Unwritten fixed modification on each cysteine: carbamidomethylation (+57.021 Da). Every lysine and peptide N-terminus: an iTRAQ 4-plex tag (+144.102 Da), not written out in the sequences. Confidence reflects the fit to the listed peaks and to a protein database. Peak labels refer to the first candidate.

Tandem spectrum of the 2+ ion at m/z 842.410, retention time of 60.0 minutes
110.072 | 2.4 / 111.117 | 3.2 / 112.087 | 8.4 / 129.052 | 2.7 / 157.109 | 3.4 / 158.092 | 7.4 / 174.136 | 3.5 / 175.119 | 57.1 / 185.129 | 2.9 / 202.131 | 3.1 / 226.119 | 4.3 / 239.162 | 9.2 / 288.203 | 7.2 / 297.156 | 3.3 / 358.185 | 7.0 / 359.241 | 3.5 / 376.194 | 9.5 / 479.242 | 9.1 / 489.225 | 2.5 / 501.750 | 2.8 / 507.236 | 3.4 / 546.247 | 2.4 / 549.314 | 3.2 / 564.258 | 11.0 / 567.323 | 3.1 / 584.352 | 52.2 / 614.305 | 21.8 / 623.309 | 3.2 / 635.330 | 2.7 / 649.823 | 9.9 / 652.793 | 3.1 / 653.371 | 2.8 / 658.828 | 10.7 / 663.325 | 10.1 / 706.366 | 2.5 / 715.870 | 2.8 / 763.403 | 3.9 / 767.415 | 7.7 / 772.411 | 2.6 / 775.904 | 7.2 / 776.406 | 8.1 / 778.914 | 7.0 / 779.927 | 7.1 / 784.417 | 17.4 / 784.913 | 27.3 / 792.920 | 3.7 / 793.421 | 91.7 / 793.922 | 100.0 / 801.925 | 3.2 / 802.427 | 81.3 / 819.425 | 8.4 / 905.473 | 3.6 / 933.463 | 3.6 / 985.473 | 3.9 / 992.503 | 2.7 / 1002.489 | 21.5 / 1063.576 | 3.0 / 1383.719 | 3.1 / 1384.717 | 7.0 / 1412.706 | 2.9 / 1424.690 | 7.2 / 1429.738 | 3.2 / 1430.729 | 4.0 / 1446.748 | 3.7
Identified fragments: 175.119 y(1), 288.203 y(2), 359.241 y(3), 584.352 y(5), 202.131 b(1), 376.194 b(3), 507.236 b(4), 564.258 b(5), 663.325 b(6), 819.425 b(7), 933.463 b(8), 157.109 y(1)-H2O, 158.092 y(1)-NH3, 567.323 y(5)-NH3, 653.371 y(6)-H3PO4, 767.415 y(7)-H3PO4, 1384.717 y(13)-H3PO4, 358.185 b(3)-H2O, 489.225 b(4)-H2O, 546.247 b(5)-H2O, 1002.489 b(9)-H3PO4, 501.750 b(9)-H3PO4^2, 614.305 b(11)-H3PO4^2, 649.823 b(12)-H3PO4^2, 706.366 b(13)-H3PO4^2, 174.136 a(1), 479.242 a(4), 635.330 a(6), 905.473 a(8), 793.421 prec-H3PO4^2, 185.129 int AL, 226.119 int PQ, 297.156 int PQA, 112.087 Imm-R-NH3, 793.922 prec-H3PO4^2+i
Putative peptide: GSSMGVRNS[+79.9663]PQALR
Estimated confidence: 99%
Also possible: none
Mods: phosphorylation on S9 | Calculated monoisotopic mass: 1682.8045 Da | Intensity explained: 67% | Bond coverage: 11 of 13 | Source protein: Serine/threonine-protein kinase TAO1 (Taok1, Q5F2E8) | Location: 957-970 | Neutral mass: 1682.805 Da

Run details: The sample was obtained from Mus musculus. Experimental condition: material: primary astrocytes; extract: singly phosphorylated peptides; fraction: 2. Protein digestion was performed with trypsin. Instrument for these spectra: Q Exactive.